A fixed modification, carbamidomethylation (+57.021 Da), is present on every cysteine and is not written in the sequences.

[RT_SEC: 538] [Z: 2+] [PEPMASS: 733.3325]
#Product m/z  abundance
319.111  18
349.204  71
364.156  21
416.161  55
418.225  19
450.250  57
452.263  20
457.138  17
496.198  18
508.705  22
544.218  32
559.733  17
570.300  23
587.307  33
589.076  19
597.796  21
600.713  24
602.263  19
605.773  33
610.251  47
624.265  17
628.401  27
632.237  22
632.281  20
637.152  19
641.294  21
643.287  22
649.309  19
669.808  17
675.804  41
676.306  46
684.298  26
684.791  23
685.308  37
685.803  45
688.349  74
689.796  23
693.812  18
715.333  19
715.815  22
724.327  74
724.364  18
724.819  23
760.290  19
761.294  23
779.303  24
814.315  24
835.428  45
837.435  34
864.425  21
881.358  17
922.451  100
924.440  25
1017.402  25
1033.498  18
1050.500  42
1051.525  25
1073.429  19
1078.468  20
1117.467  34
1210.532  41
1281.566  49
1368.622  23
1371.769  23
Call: PSACQSFTHTTTK, probability 99%
Elemental formula: C61H96N18O22S | Monoisotopic mass: 1464.6667 Da | Share of listed intensity explained: 53%
Fragment ions: y3 349.204, y4 450.250, y5 587.307, y6 688.349, y7 835.428, y7²⁺ 418.225, y8 922.451, y9 1050.500, y10 1210.532, y10²⁺ 605.773, y11 1281.566, y11²⁺ 641.294, y12 1368.622, b4 416.161, b5 544.218, b9²⁺ 508.705, b10 1117.467, y9-NH3 1033.498, y11-H2O²⁺ 632.281, y12-H2O²⁺ 675.804, y12-NH3²⁺ 676.306, b7-H2O 760.290, b7-NH3 761.294, prec-H2O²⁺ 724.327, prec-NH3²⁺ 724.819

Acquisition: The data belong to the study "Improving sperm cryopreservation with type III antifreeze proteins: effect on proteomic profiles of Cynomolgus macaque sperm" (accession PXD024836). Sample conditions: organism: Macaca fascicularis; material: sperm. Digestion: trypsin. MS used: timsTOF Pro.